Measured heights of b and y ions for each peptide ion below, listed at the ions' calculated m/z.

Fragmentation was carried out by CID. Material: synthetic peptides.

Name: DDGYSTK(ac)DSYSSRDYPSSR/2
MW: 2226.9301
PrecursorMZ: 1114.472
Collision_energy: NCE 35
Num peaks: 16
446.236 4 y4
609.299 52 y5
652.797 24 y11(2+)
710.310 1 y12(2+)
724.326 3 y6
809.331 1 b7
889.403 2 y15(2+)
924.358 3 b8
967.459 1 y8
999.445 100 y17(2+)
1054.491 2 y9
1056.959 50 y18(2+)
1304.587 20 y11
1504.619 7 b13
1619.646 39 b14
1782.709 3 b15

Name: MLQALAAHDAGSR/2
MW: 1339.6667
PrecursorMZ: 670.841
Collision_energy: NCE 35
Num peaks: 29
245.132 4 b2
262.151 2 y2
319.172 3 y3
321.651 1 y6(2+)
357.170 1 y7(2+)
373.190 12 b3
390.210 39 y4
444.228 17 b4
449.230 2 y9(2+)
484.749 5 y10(2+)
505.237 18 y5
540.269 31 b11(2+)
548.778 22 y11(2+)
557.312 13 b5
583.785 5 b12(2+)
605.320 12 y12(2+)
628.349 17 b6
642.295 55 y6
699.386 7 b7
713.333 64 y7
784.370 100 y8
836.445 12 b8
897.454 38 y9
951.472 33 b9
968.491 39 y10
1022.509 7 b10
1079.530 5 b11
1096.549 12 y11
1166.562 2 b12

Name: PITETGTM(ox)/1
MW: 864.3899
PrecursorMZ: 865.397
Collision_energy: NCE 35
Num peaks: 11
267.101 5 y2
312.192 16 b3
324.122 8 y3
425.170 86 y4
441.234 59 b4
542.282 100 b5
554.213 27 y5
599.304 41 b6
655.260 100 y6
700.351 89 b7
768.344 5 y7

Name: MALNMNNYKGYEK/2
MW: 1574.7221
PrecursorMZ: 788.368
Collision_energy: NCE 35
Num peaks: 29
276.155 7 y2
316.169 7 b3
430.212 10 b4
439.219 5 y3
451.224 2 y7(2+)
496.240 40 y4
508.246 2 y8(2+)
540.752 4 b9(2+)
561.252 10 b5
569.263 4 b10(2+)
573.766 5 y9(2+)
624.335 18 y5
630.788 45 y10(2+)
650.794 5 b11(2+)
675.295 7 b6
687.330 100 y11(2+)
715.316 11 b12(2+)
722.848 18 y12(2+)
901.441 19 y7
952.402 7 b8
1015.484 45 y8
1080.496 9 b9
1137.518 9 b10
1146.525 32 y9
1260.568 22 y10
1300.581 16 b11
1373.652 8 y11
1429.624 18 b12
1444.689 2 y12

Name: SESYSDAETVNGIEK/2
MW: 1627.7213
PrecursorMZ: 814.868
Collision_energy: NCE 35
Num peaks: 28
276.155 9 y2
304.114 7 b3
389.239 3 y3
446.261 22 y4
467.177 4 b4
554.209 5 b5
560.304 85 y5
581.783 2 y11(2+)
659.372 37 y6
663.315 5 y12(2+)
669.236 15 b6
706.831 44 y13(2+)
740.273 17 b7
760.420 100 y7
771.352 2 y14(2+)
869.316 25 b8
889.463 74 y8
960.500 54 y9
970.364 13 b9
1069.432 21 b10
1075.527 54 y10
1162.559 90 y11
1183.475 12 b11
1240.496 3 b12
1325.622 20 y12
1353.580 13 b13
1412.654 20 y13
1482.623 11 b14

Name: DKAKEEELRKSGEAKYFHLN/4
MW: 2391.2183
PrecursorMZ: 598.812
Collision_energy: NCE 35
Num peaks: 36
244.129 2 b2
246.145 3 y2
315.166 1 b3
383.204 2 y3
411.219 1 y6(2+)
438.905 3 b11(3+)
446.737 24 y7(2+)
483.925 2 y12(3+)
500.927 2 b13(3+)
511.259 1 y8(2+)
521.619 13 y13(3+)
524.606 3 b14(3+)
530.272 8 y4
539.769 1 y9(2+)
550.291 3 b9(2+)
564.634 5 y14(3+)
567.304 7 b15(3+)
572.304 4 b5
583.285 2 y10(2+)
607.648 4 y15(3+)
614.338 2 b10(2+)
621.658 3 b16(3+)
647.333 2 y11(2+)
650.662 7 y16(3+)
686.365 2 b12(2+)
693.336 26 y5
701.346 3 b6
717.039 100 y18(3+)
750.886 36 b13(2+)
754.062 23 b19(3+)
759.738 3 y19(3+)
786.405 4 b14(2+)
821.430 2 y6
830.389 8 b7
850.452 2 b15(2+)
975.489 2 y16(2+)

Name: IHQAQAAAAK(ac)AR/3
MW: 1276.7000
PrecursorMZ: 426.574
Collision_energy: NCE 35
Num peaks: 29
175.119 3 y1
208.634 2 y3(2+)
244.153 13 y4(2+)
246.156 26 y2
251.150 2 b2
279.672 33 y5(2+)
289.656 9 b5(2+)
315.190 20 y6(2+)
325.174 21 b6(2+)
350.709 9 y7(2+)
360.693 100 b7(2+)
379.209 6 b3
396.212 99 b8(2+)
414.738 8 y8(2+)
416.262 47 y3
431.730 27 b9(2+)
450.246 2 b4
487.299 84 y4
514.286 1 y10(2+)
516.783 38 b10(2+)
552.301 10 b11(2+)
558.336 99 y5
578.305 8 b5
629.373 13 y6
649.342 18 b6
700.410 6 y7
720.379 16 b7
791.416 6 b8
862.453 1 b9

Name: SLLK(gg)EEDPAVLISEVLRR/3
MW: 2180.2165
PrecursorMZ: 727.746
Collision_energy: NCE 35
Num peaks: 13
314.207 3 b3
556.345 13 b4
626.890 34 y11(2+)
655.354 5 b11(2+)
684.404 18 y12(2+)
685.388 6 b5
748.925 47 y13(2+)
813.446 63 y14(2+)
814.430 100 b6
926.009 2 b16(2+)
929.457 3 b7
934.515 29 y15(2+)
991.057 19 y16(2+)

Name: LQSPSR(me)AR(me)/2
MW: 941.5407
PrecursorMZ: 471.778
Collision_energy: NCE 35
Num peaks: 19
189.135 56 y1
242.150 77 b2
259.164 2 y4(2+)
260.172 10 y2
307.690 55 y5(2+)
329.182 35 b3
342.195 35 b6(2+)
351.206 100 y6(2+)
377.714 9 b7(2+)
415.236 32 y7(2+)
426.235 16 b4
430.288 17 y3
513.267 8 b5
517.320 7 y4
614.373 33 y5
683.383 16 b6
701.405 68 y6
754.421 38 b7
829.464 3 y7

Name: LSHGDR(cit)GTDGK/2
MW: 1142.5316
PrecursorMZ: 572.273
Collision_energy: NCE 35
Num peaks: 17
204.134 15 y2
319.161 1 y3
338.182 6 b3
395.204 1 b4
413.196 3 b8(2+)
470.710 1 b9(2+)
472.215 100 y9(2+)
477.230 28 y5
510.231 15 b5
515.731 17 y10(2+)
634.315 8 y6
667.316 2 b6
749.342 5 y7
806.364 32 y8
825.385 6 b8
940.412 21 b9
943.423 5 y9

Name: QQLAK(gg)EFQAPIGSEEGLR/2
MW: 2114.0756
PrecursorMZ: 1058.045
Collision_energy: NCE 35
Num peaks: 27
345.224 4 y3
441.246 2 b4
474.267 5 y4
603.310 4 y5
683.383 3 b5
684.867 3 b11(2+)
690.342 5 y6
747.363 26 y7
812.426 2 b6
837.926 4 y14(2+)
860.447 2 y8
873.444 3 y15(2+)
885.936 1 b15(2+)
929.987 4 y16(2+)
957.500 100 y9
959.495 8 b7
1028.537 46 y10
1087.553 4 b8
1156.596 15 y11
1158.590 11 b9
1303.664 24 y12
1368.727 3 b11
1432.707 19 y13
1674.845 4 y14
1745.882 2 y15
1858.966 1 y16
1940.971 1 b17